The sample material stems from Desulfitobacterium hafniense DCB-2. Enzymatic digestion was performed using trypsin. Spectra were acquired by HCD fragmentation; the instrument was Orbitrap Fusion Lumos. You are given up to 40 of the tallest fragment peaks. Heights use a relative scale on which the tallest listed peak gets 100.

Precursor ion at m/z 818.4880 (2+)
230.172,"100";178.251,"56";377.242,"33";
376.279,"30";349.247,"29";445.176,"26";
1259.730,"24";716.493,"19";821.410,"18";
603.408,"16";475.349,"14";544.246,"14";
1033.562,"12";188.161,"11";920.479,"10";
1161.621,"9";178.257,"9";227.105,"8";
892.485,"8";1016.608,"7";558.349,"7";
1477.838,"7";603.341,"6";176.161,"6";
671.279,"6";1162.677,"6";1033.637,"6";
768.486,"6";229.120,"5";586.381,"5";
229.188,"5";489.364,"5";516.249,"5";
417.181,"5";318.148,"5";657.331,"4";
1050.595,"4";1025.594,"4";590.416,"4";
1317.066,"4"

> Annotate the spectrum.
376.279 y1
475.349 y2
603.408 y3
716.493 y4
1033.637 y6
1162.677 y7
1259.730 y8
377.242 b1
603.341 b3
821.410 b4
920.479 b5
1033.562 b6
1161.621 b7
586.381 y3-NH3
1016.608 y6-NH3
349.247 a1
892.485 a5
227.105 PE internal
318.148 W(+31.99)V internal
445.176 PEW(+31.99) internal
544.246 PEW(+31.99)V internal
657.331 PEW(+31.99)VL internal
230.172 whole tag

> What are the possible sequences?
(+229.16)-FPEW(+31.99)VLQVK(+229.16)
Confidence in the match: 90%

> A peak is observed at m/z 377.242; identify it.
m/z 377.242 is due to b1, that is, the first residue (F), charge 1+.

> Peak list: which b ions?
b1, b3, b4, b5, b6 and b7.